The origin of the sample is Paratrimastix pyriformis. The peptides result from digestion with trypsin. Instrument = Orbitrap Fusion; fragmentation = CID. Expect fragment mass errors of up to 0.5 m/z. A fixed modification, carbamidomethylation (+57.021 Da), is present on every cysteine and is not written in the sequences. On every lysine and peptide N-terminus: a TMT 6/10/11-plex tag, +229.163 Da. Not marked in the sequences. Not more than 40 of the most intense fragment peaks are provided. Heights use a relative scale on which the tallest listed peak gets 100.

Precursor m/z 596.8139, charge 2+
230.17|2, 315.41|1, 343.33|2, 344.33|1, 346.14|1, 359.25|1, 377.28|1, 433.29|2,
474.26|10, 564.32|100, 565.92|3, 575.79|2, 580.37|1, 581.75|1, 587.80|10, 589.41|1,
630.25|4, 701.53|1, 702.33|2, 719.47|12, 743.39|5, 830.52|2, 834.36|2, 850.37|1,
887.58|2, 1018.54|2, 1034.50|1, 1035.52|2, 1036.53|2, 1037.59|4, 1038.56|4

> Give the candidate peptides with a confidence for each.
EDGVISGMR (very strong)

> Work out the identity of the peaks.
719.47: y7
834.36: y8
474.26: b2
630.25: b4
743.39: b5
830.52: b6
1018.54: b8
587.80: parent-H2O²⁺

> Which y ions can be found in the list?
y7 and y8.

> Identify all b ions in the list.
b2, b4, b5, b6 and b8.

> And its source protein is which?
2'-phosphotransferase (PAPYR_717, A0ABQ8V0V5), residues 145 to 153.

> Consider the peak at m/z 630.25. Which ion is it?
Ion: b4. m/z: 630.25. Corresponds to the first 4 residues (EDGV), charge 1+.